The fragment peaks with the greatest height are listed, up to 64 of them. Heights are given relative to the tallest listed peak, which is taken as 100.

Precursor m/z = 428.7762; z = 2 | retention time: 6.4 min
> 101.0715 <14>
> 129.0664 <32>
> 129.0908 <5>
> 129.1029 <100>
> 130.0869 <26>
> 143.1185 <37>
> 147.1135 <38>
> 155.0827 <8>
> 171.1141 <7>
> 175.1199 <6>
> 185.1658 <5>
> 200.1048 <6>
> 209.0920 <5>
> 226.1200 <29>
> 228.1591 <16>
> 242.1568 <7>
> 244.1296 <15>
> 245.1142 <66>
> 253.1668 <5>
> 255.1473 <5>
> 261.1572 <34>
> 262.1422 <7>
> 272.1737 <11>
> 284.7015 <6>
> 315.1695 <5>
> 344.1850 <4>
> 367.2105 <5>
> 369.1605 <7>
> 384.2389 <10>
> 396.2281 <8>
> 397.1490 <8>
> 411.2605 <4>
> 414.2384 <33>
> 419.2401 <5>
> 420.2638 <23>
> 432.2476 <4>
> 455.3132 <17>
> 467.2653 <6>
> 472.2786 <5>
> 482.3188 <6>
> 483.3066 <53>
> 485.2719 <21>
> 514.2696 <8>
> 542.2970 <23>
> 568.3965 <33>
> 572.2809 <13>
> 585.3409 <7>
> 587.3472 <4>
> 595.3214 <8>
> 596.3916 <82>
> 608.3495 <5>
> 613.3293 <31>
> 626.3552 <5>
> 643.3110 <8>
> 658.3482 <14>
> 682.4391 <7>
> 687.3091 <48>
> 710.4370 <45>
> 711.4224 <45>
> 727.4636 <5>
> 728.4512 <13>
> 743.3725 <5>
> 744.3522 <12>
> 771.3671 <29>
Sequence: LRNVINK
Reliability: 95%
Alternatives: none in contention
Theoretical neutral mass: 855.5290 Da
Share of listed intensity explained: 43%
Bonds covered: 4 of 6
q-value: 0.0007
Measured neutral mass: 855.538 Da
Order not fixed by the main ion series: L1-N3
Explained peaks: 129.1029 y1-H2O, 130.0869 y1-NH3, 147.1135 y1, 242.1568 b4++, 244.1296 y2-NH3, 253.1668 b2-NH3, 261.1572 y2, 367.2105 b3-NH3, 384.2389 b3, 420.2638 precursor-NH3++, 455.3132 a4, 483.3066 b4, 568.3965 a5, 596.3916 b5, 682.4391 a6, 710.4370 b6

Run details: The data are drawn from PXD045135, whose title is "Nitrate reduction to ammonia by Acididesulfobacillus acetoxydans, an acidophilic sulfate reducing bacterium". organism=Acididesulfobacillus acetoxydans. Sample conditions: strain: DSM 29876; material: cells; medium: anoxic basal medium with glycerol and yeast extract; time: mid-exponential phase; treatment: nitrate as electron acceptor (20 mM nitrate). Digestion enzyme: trypsin. The instrument was Orbitrap Exploris 480, and the fragmentation method was HCD.